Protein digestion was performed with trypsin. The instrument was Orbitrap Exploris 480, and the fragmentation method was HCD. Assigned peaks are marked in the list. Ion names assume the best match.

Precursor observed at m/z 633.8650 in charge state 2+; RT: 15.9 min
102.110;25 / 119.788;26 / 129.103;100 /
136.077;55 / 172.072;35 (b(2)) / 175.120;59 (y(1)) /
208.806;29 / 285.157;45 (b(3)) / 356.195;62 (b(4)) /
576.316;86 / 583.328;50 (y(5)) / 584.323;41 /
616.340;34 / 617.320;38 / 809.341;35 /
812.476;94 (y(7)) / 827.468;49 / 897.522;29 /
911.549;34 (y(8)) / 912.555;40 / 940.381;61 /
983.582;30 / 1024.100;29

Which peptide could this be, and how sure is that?
GNIAVTKPDVPR, almost certain

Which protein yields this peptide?
ATP-binding cassette domain-containing protein (GFC01_06505, A0A6N7IPS9, Desulfofundulus thermobenzoicus), residues 275 to 286.